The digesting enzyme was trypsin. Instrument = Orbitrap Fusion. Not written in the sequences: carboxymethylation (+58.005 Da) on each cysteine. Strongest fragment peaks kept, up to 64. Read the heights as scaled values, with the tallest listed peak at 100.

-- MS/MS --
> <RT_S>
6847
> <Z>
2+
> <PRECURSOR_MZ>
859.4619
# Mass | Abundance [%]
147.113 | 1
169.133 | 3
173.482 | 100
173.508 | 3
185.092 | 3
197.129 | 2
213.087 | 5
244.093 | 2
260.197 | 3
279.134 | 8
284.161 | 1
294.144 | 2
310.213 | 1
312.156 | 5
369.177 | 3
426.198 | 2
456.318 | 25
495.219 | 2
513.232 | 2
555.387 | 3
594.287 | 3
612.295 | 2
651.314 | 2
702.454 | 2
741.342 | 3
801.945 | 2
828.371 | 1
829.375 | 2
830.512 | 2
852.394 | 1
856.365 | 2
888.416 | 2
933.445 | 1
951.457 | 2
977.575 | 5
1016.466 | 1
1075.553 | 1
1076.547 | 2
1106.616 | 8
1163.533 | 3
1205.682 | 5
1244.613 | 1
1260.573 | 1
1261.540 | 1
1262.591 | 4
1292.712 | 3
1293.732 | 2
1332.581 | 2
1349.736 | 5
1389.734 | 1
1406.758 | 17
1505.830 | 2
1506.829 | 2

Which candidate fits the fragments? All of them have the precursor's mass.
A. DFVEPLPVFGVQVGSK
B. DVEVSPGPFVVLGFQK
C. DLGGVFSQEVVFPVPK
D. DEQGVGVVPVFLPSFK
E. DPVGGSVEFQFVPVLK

Best fit: E
Counting the matched b and y ions gives 2 for A, 2 for B, 3 for C, 2 for D and 25 for E.

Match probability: 0.99
Marked peaks: 147.113 (y1), 260.197 (y2), 456.318 (y4), 555.387 (y5), 702.454 (y6), 830.512 (y7), 977.575 (y8), 1106.616 (y9), 1205.682 (y10), 1292.712 (y11), 1349.736 (y12), 1406.758 (y13), 1505.830 (y14), 801.945 (y15²⁺), 213.087 (b2), 312.156 (b3), 369.177 (b4), 426.198 (b5), 513.232 (b6), 612.295 (b7), 741.342 (b8), 888.416 (b9), 1016.466 (b10), 1163.533 (b11), 1262.591 (b12), 1389.734 (y13-NH3), 294.144 (b3-H2O), 495.219 (b6-H2O), 594.287 (b7-H2O), 1244.613 (b12-H2O), 185.092 (a2), 284.161 (a3), 169.133 (internal PV-CO), 197.129 (internal PV), 310.213 (internal PVL), 1506.829 (y14 13C)